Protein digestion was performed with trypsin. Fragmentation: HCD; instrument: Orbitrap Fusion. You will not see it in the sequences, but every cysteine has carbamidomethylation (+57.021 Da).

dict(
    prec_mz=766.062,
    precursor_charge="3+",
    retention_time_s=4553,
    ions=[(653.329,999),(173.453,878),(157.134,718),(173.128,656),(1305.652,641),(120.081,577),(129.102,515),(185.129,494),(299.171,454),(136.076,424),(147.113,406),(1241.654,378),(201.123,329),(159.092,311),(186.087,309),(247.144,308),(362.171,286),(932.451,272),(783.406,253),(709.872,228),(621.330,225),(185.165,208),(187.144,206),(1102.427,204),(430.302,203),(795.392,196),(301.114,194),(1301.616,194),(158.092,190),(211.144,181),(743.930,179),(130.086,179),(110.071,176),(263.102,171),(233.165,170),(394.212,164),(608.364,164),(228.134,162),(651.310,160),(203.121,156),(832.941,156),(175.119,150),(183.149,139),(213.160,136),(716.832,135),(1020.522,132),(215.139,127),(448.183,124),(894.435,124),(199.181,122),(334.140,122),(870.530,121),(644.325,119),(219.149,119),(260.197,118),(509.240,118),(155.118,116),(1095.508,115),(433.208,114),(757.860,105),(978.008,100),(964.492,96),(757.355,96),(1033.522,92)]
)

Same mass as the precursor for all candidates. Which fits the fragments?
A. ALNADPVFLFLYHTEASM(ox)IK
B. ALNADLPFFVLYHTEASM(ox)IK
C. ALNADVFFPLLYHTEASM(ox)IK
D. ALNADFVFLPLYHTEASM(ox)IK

The answer is D. In terms of matched b and y ions, the counts are 7 for A, 7 for B, 9 for C and 12 for D.

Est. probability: 0.99
Fragment ions:
110.071,Imm-H
120.081,Imm-F
129.102,y(1)-H2O+
130.086,y(1)-NH3+
136.076,Imm-Y
147.113,y(1)+
157.134,a(2)+
158.092,int NA-CO
183.149,int LP-CO
185.129,b(2)+
186.087,int NA
211.144,int LP
219.149,int FV-CO
228.134,int LN
247.144,int FV
260.197,y(2)+
263.102,int DF
299.171,b(3)+
301.114,int NAD
334.140,int ADF
362.171,int DFV
394.212,int FVF
433.208,int ADFV
448.183,int NADF
509.240,int DFVF
621.330,y(11)-CH4SO++
644.325,y(11)-H2O++
653.329,y(11)++
709.872,y(12)++
783.406,y(13)++
795.392,y(7)+
832.941,y(14)++
932.451,y(8)+
1095.508,y(9)+
1241.654,y(11)-CH4SO+
1305.652,y(11)+